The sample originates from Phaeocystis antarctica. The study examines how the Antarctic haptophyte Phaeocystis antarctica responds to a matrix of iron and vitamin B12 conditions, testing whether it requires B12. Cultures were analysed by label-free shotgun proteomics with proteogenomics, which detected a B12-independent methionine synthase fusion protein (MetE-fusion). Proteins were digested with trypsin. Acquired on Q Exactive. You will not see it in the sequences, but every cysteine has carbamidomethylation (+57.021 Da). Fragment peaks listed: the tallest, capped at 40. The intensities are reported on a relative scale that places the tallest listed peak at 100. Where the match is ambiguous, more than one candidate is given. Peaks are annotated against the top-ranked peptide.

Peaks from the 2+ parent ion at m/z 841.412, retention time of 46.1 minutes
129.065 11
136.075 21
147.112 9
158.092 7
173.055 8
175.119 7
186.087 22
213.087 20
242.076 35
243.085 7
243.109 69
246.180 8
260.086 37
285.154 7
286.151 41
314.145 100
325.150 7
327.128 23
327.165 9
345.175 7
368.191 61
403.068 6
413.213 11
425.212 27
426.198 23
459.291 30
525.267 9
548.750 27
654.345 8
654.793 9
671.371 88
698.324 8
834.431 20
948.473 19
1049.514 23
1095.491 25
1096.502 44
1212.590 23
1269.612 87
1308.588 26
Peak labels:
mz,ion
314.145,b4
671.371,y6
1269.612,y11
243.109,b3
286.151,a4
459.291,y4
1049.514,y9
327.128,int(PDN)
426.198,int(PDNV)
1212.590,y10
186.087,int(AN)
136.075,immonium Y
213.087,int(PD)
834.431,y7
948.473,y8
413.213,b5
129.065,b2
525.267,y9(2+)
147.112,y1
654.345,y6-17
246.180,y2
285.154,int(NAV)
158.092,int(AN-28)
First choice: GANAVGYTNYPDNVVK
Reliability: 99%
Competing matches: none
Modifications: none
Elemental formula: C74H112N20O25
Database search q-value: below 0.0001
Neutral mass: 1680.809 Da
Residues the ladder does not order: G1-A2, P11-D12, N13-V14